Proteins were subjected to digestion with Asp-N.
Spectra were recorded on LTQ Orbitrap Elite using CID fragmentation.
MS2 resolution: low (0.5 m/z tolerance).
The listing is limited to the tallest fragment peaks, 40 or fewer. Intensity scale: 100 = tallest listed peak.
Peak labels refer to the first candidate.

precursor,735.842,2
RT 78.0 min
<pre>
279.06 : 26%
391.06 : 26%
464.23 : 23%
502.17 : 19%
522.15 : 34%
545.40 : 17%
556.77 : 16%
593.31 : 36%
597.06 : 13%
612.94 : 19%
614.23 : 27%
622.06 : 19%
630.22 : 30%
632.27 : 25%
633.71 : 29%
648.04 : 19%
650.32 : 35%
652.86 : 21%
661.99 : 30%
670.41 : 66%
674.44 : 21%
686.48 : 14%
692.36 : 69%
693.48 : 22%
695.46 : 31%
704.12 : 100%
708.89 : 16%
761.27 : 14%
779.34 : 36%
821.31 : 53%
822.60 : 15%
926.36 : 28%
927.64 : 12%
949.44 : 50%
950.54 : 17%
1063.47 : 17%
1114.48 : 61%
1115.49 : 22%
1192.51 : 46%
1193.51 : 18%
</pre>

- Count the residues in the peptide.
  Number of residues: 12.

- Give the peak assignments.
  {"279.06": "y2+ +M(+15.99)I", "522.15": "y4+ +NE", "650.32": "y5+ +Q", "779.34": "y6+ +E", "926.36": "y7+ +F", "1114.48": "y9+ +ST", "622.06": "y10++ +K", "545.40": "b5+", "692.36": "b6+ +F", "821.31": "b7+ +E", "949.44": "b8+ +Q", "1063.47": "b9+ +N", "1192.51": "b10+ +E", "670.41": "b11++ +M(+15.99)", "632.27": "y5-H2O+", "761.27": "y6-H2O+", "612.94": "y10-H2O++", "693.48": "b6+ M+1", "950.54": "b8+ M+1", "1115.49": "y9+ M+1", "1193.51": "b10+ M+1"}

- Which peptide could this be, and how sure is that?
  * DIKSTFEQNEM(+15.99)I (confidence 99%)

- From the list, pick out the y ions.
  y2, y4, y5, y6, y7, y9 and y10.

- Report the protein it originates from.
  Large ribosomal subunit protein uL3A (rpl301, P40372), residues 204 to 215 (other genes whose proteins hold it: 1).